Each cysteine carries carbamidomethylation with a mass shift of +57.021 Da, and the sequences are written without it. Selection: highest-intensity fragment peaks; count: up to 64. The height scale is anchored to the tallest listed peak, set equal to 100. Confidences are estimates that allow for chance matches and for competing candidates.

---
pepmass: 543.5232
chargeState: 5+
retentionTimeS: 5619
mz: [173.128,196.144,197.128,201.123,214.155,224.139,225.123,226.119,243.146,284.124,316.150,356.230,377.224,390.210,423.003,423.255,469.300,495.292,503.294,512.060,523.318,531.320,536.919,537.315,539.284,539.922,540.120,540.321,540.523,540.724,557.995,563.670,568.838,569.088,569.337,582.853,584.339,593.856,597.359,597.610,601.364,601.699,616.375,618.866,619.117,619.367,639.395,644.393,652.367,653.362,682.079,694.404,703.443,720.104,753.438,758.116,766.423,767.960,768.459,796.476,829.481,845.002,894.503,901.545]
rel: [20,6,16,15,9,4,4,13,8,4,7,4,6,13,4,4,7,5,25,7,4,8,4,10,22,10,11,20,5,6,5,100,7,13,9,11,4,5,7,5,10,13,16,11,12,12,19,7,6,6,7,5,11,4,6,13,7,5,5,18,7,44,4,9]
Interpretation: QLSLDINKLPGEKLGRVVHIIQSR (prob. 99%)
PTMs: none
Theoretical neutral mass: 2712.5763 Da
Error: +1.2 ppm
Explained intensity: 73%
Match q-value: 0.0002
Taxon: Homo sapiens
Order not fixed by the main ion series: Q1-L2, S3-L4, D5-I6, N7-K8, G15-V18, Q22-R24
Peak labels:
173.13	int LS-28
201.12	int LS
214.16	a(2)
224.14	b(2)-18
225.12	b(2)-17
243.15	y(4)-18^2+
284.12	int PGE
316.15	int SLD
356.23	int INK
377.22	y(6)^2+
390.21	y(3)
469.30	y(12)^3+
495.29	y(22)^5+
503.29	y(4)
531.32	y(14)^3+
539.28	b(5)-18
539.92	precursor-18^5+
540.12	precursor-17^5+
540.32	precursor-17^5+ 13C
540.52	precursor-17^5+ 13C2
540.72	precursor-17^5+ 13C3
563.67	y(15)^3+
582.85	y(10)^2+
601.36	y(16)^3+
601.70	y(16)^3+ 13C
616.38	y(5)
639.40	y(11)^2+
652.37	b(6)-18
682.08	y(18)^3+
703.44	y(12)^2+
753.44	y(6)
758.12	y(20)^3+
767.96	y(13)^2+
768.46	y(13)^2+ 13C
796.48	y(14)^2+
845.00	y(15)^2+
894.50	b(8)-18
901.55	y(16)^2+

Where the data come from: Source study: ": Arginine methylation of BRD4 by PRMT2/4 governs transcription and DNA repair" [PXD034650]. In terms of species, the sample is from Homo sapiens. The sample: strain: HEK293T; material: Myc-BRD4 immunoprecipitate gel band; genotype: overexpression of Myc-BRD4. Digested with trypsin. Mass spectrometer Orbitrap Fusion Lumos, fragmentation HCD.